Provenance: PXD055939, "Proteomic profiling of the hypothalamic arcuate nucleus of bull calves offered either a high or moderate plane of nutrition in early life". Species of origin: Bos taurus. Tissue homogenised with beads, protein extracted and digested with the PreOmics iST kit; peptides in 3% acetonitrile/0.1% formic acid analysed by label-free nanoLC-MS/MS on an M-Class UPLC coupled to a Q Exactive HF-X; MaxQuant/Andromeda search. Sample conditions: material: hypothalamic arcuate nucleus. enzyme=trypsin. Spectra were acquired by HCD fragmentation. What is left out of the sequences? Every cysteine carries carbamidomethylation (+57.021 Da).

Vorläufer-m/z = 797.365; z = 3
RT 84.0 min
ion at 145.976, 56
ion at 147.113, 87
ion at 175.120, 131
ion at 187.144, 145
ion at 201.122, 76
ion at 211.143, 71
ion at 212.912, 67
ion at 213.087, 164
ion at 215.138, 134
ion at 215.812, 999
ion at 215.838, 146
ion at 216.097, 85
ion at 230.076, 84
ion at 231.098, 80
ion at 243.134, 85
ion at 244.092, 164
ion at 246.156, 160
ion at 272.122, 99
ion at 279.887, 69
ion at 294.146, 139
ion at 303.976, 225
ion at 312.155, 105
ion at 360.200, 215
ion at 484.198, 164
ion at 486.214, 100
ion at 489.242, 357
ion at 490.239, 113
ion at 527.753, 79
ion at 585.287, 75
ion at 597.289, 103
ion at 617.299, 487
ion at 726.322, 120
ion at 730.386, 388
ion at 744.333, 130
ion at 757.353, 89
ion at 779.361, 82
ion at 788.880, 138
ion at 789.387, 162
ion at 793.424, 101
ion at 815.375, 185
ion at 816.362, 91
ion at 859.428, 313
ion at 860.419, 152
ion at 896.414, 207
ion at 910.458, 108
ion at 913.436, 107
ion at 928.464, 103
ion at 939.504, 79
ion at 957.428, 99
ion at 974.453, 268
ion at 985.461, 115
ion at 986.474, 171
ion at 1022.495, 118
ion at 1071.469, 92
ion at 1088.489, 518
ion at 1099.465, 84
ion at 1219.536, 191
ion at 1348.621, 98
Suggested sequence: ETVGDLEAINEMNDELQENAR
Match probability: 99%
PTMs: none
Formula: C96H156N28O41S
Calculated monoisotopic mass: 2389.0703 Da
Intensity explained: 55%
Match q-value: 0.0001
Protein's organism: Bos taurus
Neutral mass: 2389.073 Da
Order taken from the database: E1-T2, V3-E7, N10-E11
Peaks accounted for:
mz,ion
1088.49,y9
617.30,y5
730.39,y6
489.24,y4
859.43,y7
974.45,y8
360.20,y3
1219.54,y10
815.38,b8
244.09,int NE
484.20,b5-H2O
213.09,b2-H2O
246.16,y2
215.14,int LE-CO
175.12,y1
744.33,b7
910.46,b9-H2O
312.16,b3-H2O
928.46,b9
597.29,b6-H2O
272.12,int VGD
957.43,y8-NH3
1071.47,y9-NH3
243.13,int LE
216.10,int NE-CO
230.08,int ND
779.36,y13-H2O²⁺
231.10,b2
201.12,int TV